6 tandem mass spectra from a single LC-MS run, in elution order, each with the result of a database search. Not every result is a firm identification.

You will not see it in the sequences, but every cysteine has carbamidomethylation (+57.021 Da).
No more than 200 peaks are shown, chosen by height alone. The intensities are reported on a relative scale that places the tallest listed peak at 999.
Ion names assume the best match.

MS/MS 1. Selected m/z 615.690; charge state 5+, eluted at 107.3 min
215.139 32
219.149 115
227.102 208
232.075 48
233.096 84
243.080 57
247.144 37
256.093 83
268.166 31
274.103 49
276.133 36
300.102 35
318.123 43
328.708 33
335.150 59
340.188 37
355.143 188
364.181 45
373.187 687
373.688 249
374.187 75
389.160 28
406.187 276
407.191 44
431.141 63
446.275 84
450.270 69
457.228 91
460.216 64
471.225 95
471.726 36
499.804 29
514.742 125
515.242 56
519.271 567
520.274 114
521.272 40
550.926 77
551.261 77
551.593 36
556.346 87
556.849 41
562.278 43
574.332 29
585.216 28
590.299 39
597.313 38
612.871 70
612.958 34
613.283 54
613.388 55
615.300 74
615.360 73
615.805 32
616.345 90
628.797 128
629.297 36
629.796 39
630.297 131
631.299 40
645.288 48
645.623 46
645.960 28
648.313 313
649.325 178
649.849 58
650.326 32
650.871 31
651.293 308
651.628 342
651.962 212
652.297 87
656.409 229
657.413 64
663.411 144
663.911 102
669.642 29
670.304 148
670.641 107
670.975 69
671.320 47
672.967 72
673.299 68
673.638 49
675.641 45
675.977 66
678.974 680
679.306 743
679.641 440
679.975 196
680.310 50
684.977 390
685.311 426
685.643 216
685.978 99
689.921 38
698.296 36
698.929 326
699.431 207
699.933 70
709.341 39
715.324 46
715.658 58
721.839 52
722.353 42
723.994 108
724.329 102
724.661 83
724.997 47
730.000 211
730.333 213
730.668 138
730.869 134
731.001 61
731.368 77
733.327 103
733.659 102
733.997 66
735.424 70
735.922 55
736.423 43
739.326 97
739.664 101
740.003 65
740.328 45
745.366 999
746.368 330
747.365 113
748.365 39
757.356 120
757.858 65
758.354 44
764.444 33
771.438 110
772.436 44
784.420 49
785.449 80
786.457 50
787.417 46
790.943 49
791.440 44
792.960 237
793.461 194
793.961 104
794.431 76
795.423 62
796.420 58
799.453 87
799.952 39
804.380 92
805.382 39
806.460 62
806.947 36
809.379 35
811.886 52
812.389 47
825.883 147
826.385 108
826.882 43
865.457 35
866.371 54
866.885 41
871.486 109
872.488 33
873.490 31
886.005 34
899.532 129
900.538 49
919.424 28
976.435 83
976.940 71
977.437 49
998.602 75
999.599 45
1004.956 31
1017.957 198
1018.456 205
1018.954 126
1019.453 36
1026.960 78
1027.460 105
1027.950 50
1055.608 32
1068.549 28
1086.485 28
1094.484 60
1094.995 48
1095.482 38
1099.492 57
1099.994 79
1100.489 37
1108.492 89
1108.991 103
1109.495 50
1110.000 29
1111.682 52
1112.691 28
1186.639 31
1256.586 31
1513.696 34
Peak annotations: 335.150 [y2], 406.187 [y3], 519.271 [y4], 648.313 [y5], 745.366 [y6], 373.187 [y6(2+)], 460.216 [b4], 804.380 [b8], 471.225 [b9(2+)], 514.742 [b10(2+)], 1256.586 [b12], 628.797 [b12(2+)], 721.839 [b13(2+)], 1513.696 [b14], 757.356 [b14(2+)], 825.883 [b15(2+)], 550.926 [b15(3+)], 976.435 [b17(2+)], 651.293 [b17(3+)], 1026.960 [b18(2+)], 684.977 [b18(3+)], 1108.492 [b19(2+)], 739.326 [b19(3+)], 809.379 [b21(3+)], 318.123 [y2-17], 389.160 [y3-17], 630.297 [y5-18], 364.181 [y6-18(2+)], 562.278 [b11-18(2+)], 1017.957 [b18-18(2+)], 1099.492 [b19-18(2+)], 227.102 [internal PE], 232.075 [internal AC], 340.188 [internal IPE], 373.688 [y6(2+) iso1], 374.187 [y6(2+) iso2], 407.191 [y3 iso1], 471.726 [b9(2+) iso1], 515.242 [b10(2+) iso1], 520.274 [y4 iso1], 521.272 [y4 iso2], 551.261 [b15(3+) iso1], 551.593 [b15(3+) iso2], 629.297 [b12(2+) iso1], 629.796 [b12(2+) iso2], 631.299 [y5-18 iso1], 651.628 [b17(3+) iso1], 651.962 [b17(3+) iso2], 652.297 [b17(3+) iso3], 685.311 [b18(3+) iso1], 685.643 [b18(3+) iso2], 685.978 [b18(3+) iso3], 739.664 [b19(3+) iso1], 740.003 [b19(3+) iso2], 746.368 [y6 iso1], 747.365 [y6 iso2], 748.365 [y6 iso3], 757.858 [b14(2+) iso1], 758.354 [b14(2+) iso2], 805.382 [b8 iso1], 826.385 [b15(2+) iso1], 826.882 [b15(2+) iso2], 976.940 [b17(2+) iso1], 977.437 [b17(2+) iso2], 1018.456 [b18-18(2+) iso1], 1018.954 [b18-18(2+) iso2], 1019.453 [b18-18(2+) iso3], 1027.460 [b18(2+) iso1], 1099.994 [b19-18(2+) iso1], 1100.489 [b19-18(2+) iso2], 1108.991 [b19(2+) iso1], 1109.495 [b19(2+) iso2], 1110.000 [b19(2+) iso3]
Proposed peptides:
- SRTDISSGHSIDWAHWDTYIPELACR via the M+1 peak	confident, 99%
Share of listed intensity explained: 48%
Taxon: Nematostella vectensis
Measured neutral mass: 3073.414 Da (M+1 peak)
Residues the ladder does not order: S1-D4, I5-G8, I11-D12, W16-D17, C25-R26

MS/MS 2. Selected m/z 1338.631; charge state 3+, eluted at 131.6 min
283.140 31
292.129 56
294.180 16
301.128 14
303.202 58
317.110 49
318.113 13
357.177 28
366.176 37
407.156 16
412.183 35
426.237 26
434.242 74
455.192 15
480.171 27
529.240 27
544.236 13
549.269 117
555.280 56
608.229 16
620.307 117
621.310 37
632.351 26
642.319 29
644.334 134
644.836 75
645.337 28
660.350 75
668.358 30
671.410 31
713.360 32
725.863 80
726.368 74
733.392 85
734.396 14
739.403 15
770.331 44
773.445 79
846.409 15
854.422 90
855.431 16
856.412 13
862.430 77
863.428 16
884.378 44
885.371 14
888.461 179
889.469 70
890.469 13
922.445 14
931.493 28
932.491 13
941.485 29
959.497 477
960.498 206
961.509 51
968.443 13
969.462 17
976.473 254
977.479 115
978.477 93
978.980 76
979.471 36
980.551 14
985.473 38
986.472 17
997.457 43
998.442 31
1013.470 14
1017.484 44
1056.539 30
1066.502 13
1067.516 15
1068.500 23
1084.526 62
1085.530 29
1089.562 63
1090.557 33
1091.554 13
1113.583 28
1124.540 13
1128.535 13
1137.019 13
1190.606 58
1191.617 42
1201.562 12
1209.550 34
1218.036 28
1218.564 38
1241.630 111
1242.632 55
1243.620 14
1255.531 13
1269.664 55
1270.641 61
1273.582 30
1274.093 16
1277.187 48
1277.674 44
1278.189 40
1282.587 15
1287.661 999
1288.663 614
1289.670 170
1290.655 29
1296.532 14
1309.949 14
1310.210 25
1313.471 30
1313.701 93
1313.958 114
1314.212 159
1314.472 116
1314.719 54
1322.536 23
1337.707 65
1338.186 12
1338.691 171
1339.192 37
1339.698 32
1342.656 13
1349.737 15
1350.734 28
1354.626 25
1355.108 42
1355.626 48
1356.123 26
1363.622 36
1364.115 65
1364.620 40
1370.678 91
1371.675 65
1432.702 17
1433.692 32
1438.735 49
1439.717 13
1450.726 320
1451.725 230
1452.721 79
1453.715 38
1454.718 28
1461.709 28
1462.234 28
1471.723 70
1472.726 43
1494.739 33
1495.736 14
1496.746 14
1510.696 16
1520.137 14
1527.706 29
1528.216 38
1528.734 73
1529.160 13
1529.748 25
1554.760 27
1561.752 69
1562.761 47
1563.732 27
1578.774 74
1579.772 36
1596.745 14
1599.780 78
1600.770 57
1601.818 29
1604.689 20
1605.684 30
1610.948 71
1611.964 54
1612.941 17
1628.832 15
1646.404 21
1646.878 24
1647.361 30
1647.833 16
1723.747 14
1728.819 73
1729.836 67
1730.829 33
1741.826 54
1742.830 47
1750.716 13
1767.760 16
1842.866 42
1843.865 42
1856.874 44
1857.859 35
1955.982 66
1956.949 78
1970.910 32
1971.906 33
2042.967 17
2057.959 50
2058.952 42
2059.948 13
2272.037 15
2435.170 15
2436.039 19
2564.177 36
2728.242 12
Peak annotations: 303.202 [y3], 434.242 [y4], 549.269 [y5], 620.307 [y6], 733.392 [y7], 862.430 [y8], 976.473 [y9], 1089.562 [y10], 1190.606 [y11], 1287.661 [y12], 644.334 [y12(2+)], 1450.726 [y13], 725.863 [y13(2+)], 1578.774 [y14], 1856.874 [y16], 1970.910 [y17], 2057.959 [y18], 1527.706 [y28(2+)], 1218.564 [y33(3+)], 660.350 [b5], 888.461 [b7], 959.497 [b8], 1056.539 [b9], 1113.583 [b10], 1241.630 [b11], 1370.678 [b12], 1471.723 [b13], 1599.780 [b15], 1728.819 [b16], 1842.866 [b17], 2042.967 [b19], 2272.037 [b21], 1363.622 [b24(2+)], 1269.664 [y12-18], 1270.641 [y12-17], 1432.702 [y13-18], 1433.692 [y13-17], 1561.752 [y14-17], 941.485 [b8-18], 969.462 [b18-18(2+)], 1013.470 [b19-17(2+)], 1209.550 [b22-17(2+)], 1273.582 [b23-17(2+)], 1354.626 [b24-18(2+)], 1355.108 [b24-17(2+)], 1510.696 [b27-17(2+)], 632.351 [a5], 283.140 [internal PGQ], 292.129 [internal YQ], 301.128 [internal YH], 317.110 [internal SND], 318.113 [internal ADM], 357.177 [internal ENL], 366.176 [internal HLD], 407.156 [internal DYQ], 412.183 [internal PGQE], 426.237 [internal PTIN], 455.192 [internal YQY], 480.171 [internal SNDY], 529.240 [internal YHLD], 555.280 [internal PTINE], 668.358 [internal PTINEL], 621.310 [y6 iso1], 644.836 [y12(2+) iso1], 645.337 [y12(2+) iso2], 726.368 [y13(2+) iso1], 734.396 [y7 iso1], 863.428 [y8 iso1], 889.469 [b7 iso1], 890.469 [b7 iso2], 960.498 [b8 iso1], 961.509 [b8 iso2], 977.479 [y9 iso1], 978.477 [y9 iso2], 1090.557 [y10 iso1], 1091.554 [y10 iso2], 1191.617 [y11 iso1], 1242.632 [b11 iso1], 1274.093 [b23-17(2+) iso1], 1288.663 [y12 iso1], 1289.670 [y12 iso2], 1364.115 [b24(2+) iso1], 1364.620 [b24(2+) iso2], 1371.675 [b12 iso1], 1451.725 [y13 iso1], 1452.721 [y13 iso2], 1453.715 [y13 iso3], 1472.726 [b13 iso1], 1528.216 [y28(2+) iso1], 1562.761 [y14-17 iso1], 1579.772 [y14 iso1], 1600.770 [b15 iso1], 1729.836 [b16 iso1], 1730.829 [b16 iso2], 1843.865 [b17 iso1], 1971.906 [y17 iso1], 2058.952 [y18 iso1], 2059.948 [y18 iso2]
Proposed peptides:
- FVIYHLDAPGQETGAENLSNDYQYPTINELADMVGK via the M+1 peak	probable, 90%
Share of listed intensity explained: 69%
Taxon: Nematostella vectensis
Measured neutral mass: 4012.871 Da (M+1 peak)
Residues the ladder does not order: F1-I3, Y4-H5, L6-D7, G14-A15, V34-K36

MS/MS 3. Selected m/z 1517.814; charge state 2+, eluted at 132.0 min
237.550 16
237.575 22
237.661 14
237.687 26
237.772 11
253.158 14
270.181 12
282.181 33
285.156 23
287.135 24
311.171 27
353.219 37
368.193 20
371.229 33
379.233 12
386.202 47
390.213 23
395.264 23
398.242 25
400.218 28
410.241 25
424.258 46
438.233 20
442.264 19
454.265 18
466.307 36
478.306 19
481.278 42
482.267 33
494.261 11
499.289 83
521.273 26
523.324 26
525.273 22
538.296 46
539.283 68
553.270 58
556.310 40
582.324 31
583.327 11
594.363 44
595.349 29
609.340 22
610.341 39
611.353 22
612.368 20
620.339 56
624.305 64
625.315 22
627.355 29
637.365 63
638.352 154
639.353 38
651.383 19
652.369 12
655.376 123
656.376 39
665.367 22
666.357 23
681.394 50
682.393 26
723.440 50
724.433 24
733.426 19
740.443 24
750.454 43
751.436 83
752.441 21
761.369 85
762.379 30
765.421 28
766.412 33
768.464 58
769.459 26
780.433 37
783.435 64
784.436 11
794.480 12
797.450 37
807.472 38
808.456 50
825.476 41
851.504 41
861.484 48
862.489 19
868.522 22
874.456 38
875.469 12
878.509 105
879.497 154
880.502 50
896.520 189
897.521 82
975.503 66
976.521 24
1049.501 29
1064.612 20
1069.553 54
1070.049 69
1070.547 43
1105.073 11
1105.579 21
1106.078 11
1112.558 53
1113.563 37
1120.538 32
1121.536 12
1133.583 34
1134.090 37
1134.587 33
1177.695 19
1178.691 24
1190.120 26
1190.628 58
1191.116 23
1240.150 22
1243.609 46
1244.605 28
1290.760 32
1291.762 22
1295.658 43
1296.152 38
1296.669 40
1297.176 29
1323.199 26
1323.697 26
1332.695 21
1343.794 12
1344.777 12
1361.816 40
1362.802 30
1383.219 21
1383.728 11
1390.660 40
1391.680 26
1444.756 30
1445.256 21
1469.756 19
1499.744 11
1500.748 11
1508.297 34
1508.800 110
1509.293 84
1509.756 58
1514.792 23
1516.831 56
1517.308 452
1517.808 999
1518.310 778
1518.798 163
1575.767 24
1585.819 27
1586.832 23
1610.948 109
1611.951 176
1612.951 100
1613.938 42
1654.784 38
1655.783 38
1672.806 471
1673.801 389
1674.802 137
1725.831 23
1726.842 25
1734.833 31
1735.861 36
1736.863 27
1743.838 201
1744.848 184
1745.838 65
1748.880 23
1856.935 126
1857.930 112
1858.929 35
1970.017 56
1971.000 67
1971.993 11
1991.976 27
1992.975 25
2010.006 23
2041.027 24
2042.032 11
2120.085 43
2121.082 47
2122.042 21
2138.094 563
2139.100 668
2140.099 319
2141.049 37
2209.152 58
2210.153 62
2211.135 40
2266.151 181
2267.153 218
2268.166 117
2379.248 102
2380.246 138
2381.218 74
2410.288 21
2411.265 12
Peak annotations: 390.213 [y3], 553.270 [y4], 624.305 [y5], 761.369 [y6], 874.456 [y7], 975.503 [y8], 1112.558 [y9], 1243.609 [y10], 1390.660 [y11], 1575.767 [y13], 1672.806 [y14], 1743.838 [y15], 1856.935 [y16], 1970.017 [y17], 2041.027 [y18], 2138.094 [y19], 1069.553 [y19(2+)], 2209.152 [y20], 1105.073 [y20(2+)], 2266.151 [y21], 1133.583 [y21(2+)], 2379.248 [y22], 1190.120 [y22(2+)], 270.181 [b3], 371.229 [b4], 442.264 [b5], 556.310 [b6], 655.376 [b7], 768.464 [b8], 825.476 [b9], 896.520 [b10], 1064.612 [b12], 1177.695 [b13], 1290.760 [b14], 1361.816 [b15], 2410.288 [b24], 1654.784 [y14-18], 1725.831 [y15-18], 976.521 [y17-18(2+)], 2120.085 [y19-18], 1323.199 [y25-18(2+)], 353.219 [b4-18], 424.258 [b5-18], 538.296 [b6-18], 539.283 [b6-17], 637.365 [b7-18], 638.352 [b7-17], 750.454 [b8-18], 751.436 [b8-17], 807.472 [b9-18], 808.456 [b9-17], 878.509 [b10-18], 879.497 [b10-17], 1343.794 [b15-18], 1344.777 [b15-17], 868.522 [a10], 1508.297 [precursor-18(2+)], 1508.800 [precursor-17(2+)], 1517.308 [precursor(2+)], 282.181 [internal PAL], 285.156 [internal ANV], 287.135 [internal TAN], 386.202 [internal TANV], 395.264 [internal PALL], 398.242 [internal ANVL], 400.218 [internal LTAN], 639.353 [b7-17 iso1], 656.376 [b7 iso1], 752.441 [b8-17 iso1], 762.379 [y6 iso1], 880.502 [b10-17 iso1], 897.521 [b10 iso1], 1070.049 [y19(2+) iso1], 1070.547 [y19(2+) iso2], 1105.579 [y20(2+) iso1], 1106.078 [y20(2+) iso2], 1113.563 [y9 iso1], 1134.090 [y21(2+) iso1], 1134.587 [y21(2+) iso2], 1178.691 [b13 iso1], 1190.628 [y22(2+) iso1], 1244.605 [y10 iso1], 1291.762 [b14 iso1], 1323.697 [y25-18(2+) iso1], 1509.293 [precursor-17(2+) iso1], 1517.808 [precursor(2+) iso1], 1518.310 [precursor(2+) iso2], 1655.783 [y14-18 iso1], 1673.801 [y14 iso1], 1674.802 [y14 iso2], 1726.842 [y15-18 iso1], 1744.848 [y15 iso1], 1745.838 [y15 iso2], 1857.930 [y16 iso1], 1858.929 [y16 iso2], 2042.032 [y18 iso1], 2121.082 [y19-18 iso1], 2139.100 [y19 iso1], 2140.099 [y19 iso2], 2210.153 [y20 iso1], 2267.153 [y21 iso1], 2268.166 [y21 iso2], 2380.246 [y22 iso1]
Proposed peptides:
- GVLTANVLGAPALLAPGQFMHTLHAYGWK via the M+1 peak	confident, 99%
Share of listed intensity explained: 76%
Taxon: Nematostella vectensis
Measured neutral mass: 3033.613 Da (M+1 peak)
Residues the ladder does not order: G1-L3, G17-Q18, G27-K29

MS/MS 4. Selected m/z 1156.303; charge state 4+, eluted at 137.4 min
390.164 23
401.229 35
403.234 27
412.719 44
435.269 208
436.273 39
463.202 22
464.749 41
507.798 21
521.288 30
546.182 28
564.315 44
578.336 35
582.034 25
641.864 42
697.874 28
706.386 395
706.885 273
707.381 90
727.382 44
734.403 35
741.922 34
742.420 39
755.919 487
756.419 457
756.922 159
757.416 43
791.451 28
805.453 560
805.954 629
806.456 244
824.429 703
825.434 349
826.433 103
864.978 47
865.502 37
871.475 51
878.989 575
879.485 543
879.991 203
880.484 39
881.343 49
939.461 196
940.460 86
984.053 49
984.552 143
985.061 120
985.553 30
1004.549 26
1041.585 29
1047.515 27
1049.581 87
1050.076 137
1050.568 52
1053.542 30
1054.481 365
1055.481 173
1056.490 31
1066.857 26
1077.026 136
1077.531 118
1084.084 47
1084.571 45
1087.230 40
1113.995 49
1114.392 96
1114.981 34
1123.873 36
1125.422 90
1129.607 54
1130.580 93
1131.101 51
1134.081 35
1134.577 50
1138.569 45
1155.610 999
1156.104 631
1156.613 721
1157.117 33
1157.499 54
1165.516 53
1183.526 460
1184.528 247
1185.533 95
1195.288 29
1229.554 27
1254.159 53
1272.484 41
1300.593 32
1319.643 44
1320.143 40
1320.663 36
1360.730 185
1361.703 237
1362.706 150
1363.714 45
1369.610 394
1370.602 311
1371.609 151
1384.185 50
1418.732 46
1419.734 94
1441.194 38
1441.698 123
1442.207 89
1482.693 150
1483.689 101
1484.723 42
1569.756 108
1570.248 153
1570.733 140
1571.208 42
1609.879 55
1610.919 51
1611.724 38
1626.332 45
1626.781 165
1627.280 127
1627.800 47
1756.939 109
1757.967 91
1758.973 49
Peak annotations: 435.269 [y3], 564.315 [y4], 727.382 [y5], 824.429 [y6], 412.719 [y6(2+)], 939.461 [y7], 1054.481 [y8], 1183.526 [y9], 1369.610 [y10], 1482.693 [y11], 1611.724 [y12], 401.229 [b3], 734.403 [b6], 871.475 [b7], 464.749 [b8(2+)], 1041.585 [b9], 521.288 [b9(2+)], 641.864 [b11(2+)], 706.386 [b12(2+)], 755.919 [b13(2+)], 1609.879 [b14], 805.453 [b14(2+)], 1756.939 [b15], 878.989 [b15(2+)], 984.053 [b17(2+)], 1049.581 [b18(2+)], 1129.607 [b19(2+)], 1441.194 [b24(2+)], 1569.756 [b26(2+)], 1165.516 [y9-18], 697.874 [b12-17(2+)], 390.164 [internal PYE], 546.182 [internal WEDD], 436.273 [y3 iso1], 706.885 [b12(2+) iso1], 707.381 [b12(2+) iso2], 756.419 [b13(2+) iso1], 756.922 [b13(2+) iso2], 805.954 [b14(2+) iso1], 806.456 [b14(2+) iso2], 825.434 [y6 iso1], 826.433 [y6 iso2], 879.485 [b15(2+) iso1], 879.991 [b15(2+) iso2], 940.460 [y7 iso1], 984.552 [b17(2+) iso1], 985.061 [b17(2+) iso2], 1050.076 [b18(2+) iso1], 1055.481 [y8 iso1], 1056.490 [y8 iso2], 1184.528 [y9 iso1], 1185.533 [y9 iso2], 1370.602 [y10 iso1], 1371.609 [y10 iso2], 1441.698 [b24(2+) iso1], 1442.207 [b24(2+) iso2], 1483.689 [y11 iso1], 1570.248 [b26(2+) iso1]
Proposed peptides:
- IMRPHVHGIIQEVVFPLMCYTDEDQELWEDDPYEFIR via the M+2 peak	probable, 95%
Share of listed intensity explained: 64%
Taxon: Nematostella vectensis
Measured neutral mass: 4621.183 Da (M+2 peak)
Residues the ladder does not order: I1-R3, P4-V6, I10-Q11, P16-L17, Y20-D24, F35-R37

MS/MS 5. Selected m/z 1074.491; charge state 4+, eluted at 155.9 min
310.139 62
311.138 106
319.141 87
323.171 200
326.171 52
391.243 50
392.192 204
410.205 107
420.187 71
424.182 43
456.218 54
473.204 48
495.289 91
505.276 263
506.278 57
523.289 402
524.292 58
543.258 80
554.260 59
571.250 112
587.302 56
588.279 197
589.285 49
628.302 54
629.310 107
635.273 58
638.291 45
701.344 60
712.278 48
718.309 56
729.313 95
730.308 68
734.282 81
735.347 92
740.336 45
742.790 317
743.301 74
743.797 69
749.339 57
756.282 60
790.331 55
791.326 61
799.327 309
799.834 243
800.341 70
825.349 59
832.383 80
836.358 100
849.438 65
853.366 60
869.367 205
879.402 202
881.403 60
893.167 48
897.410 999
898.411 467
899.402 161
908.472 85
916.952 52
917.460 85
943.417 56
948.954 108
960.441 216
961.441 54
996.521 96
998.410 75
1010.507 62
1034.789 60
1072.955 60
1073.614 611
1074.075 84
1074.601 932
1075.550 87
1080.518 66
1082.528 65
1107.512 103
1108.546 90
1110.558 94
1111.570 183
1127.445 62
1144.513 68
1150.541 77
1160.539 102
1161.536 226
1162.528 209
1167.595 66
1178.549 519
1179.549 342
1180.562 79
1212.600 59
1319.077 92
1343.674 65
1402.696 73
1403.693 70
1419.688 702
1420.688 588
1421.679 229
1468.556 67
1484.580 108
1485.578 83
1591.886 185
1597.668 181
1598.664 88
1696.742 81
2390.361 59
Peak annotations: 310.139 [y3], 424.182 [y4], 571.250 [y5], 729.313 [y7], 897.410 [y9], 1419.688 [y14], 311.138 [b2], 756.282 [b6], 869.367 [b7], 998.410 [b8], 1127.445 [b9], 1484.580 [b12], 1597.668 [b13], 1696.742 [b14], 879.402 [y9-18], 319.141 [internal GFN], 323.171 [internal PPQ], 326.171 [internal VPE], 410.205 [internal PPQS], 420.187 [internal TGFN], 523.289 [internal PPQSI], 588.279 [internal PATGFN], 524.292 [internal PPQSI iso1], 589.285 [internal PATGFN iso1], 898.411 [y9 iso1], 1420.688 [y14 iso1], 1485.578 [b12 iso1], 1598.664 [b13 iso1]
Proposed peptides:
- YFSDENIEEENNLVPEVSN[Deamidated]TGFQFAPPQSIPATGFNFGS via the M+1 peak	possible, 55%
- YFSDENIEEENNLVPEVSNTGFQFAPPQSIPATGFNFGS via the M+2 peak	unlikely, 20%
- YFSDENIEEENNLVPEVSNTGFQ[Deamidated]FAPPQSIPATGFNFGS via the M+1 peak	unlikely, 15%
The 1 Da shift has two readings: isotope or deamidation.
Taxon: Nematostella vectensis
Measured neutral mass: 4293.935 Da (M+1 peak)

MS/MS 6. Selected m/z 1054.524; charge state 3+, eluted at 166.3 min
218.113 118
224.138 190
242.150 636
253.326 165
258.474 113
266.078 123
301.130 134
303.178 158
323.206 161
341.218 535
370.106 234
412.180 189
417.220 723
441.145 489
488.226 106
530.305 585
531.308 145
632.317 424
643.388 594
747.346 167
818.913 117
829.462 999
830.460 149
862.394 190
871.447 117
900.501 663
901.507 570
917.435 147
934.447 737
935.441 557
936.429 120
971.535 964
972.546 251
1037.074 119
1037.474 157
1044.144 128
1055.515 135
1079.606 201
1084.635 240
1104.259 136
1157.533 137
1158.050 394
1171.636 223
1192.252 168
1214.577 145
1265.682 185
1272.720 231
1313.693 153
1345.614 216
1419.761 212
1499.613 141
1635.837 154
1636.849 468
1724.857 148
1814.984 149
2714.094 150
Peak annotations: 303.178 [y2], 417.220 [y3], 530.305 [y4], 643.388 [y5], 829.462 [y6], 900.501 [y7], 971.535 [y8], 1084.635 [y9], 1171.636 [y10], 1272.720 [y11], 1419.761 [y12], 1814.984 [y15], 301.130 [b2], 632.317 [b5], 934.447 [b8], 1345.614 [b12], 862.394 [b15-17(2+)], 1157.533 [b21-17(2+)], 341.218 [internal LLN], 412.180 [internal PGEQ], 531.308 [y4 iso1], 830.460 [y6 iso1], 901.507 [y7 iso1], 972.546 [y8 iso1]
Proposed peptides:
- HYFALSTNPGEQFFTFTSLAAWLLNQR via the M+2 peak	probable, 85%
- HYFALSTNPGEQ[Deamidated]FFTFTSLAAWLLNQR via the M+1 peak	unlikely, 10%
The 1 Da shift has two readings: isotope or deamidation.
Share of listed intensity explained: 59%
Taxon: Nematostella vectensis
Measured neutral mass: 3160.550 Da (M+2 peak)
Residues the ladder does not order: H1-Y2, F3-L5, S6-N8, P9-Q12, F13-T15, Q26-R27

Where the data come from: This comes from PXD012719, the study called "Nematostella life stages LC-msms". Source organism: Nematostella vectensis. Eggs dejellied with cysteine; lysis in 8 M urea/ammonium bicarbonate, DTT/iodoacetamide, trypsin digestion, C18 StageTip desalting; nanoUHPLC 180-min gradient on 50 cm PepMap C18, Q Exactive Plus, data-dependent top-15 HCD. The digest was prepared with trypsin. The fragments were produced by HCD.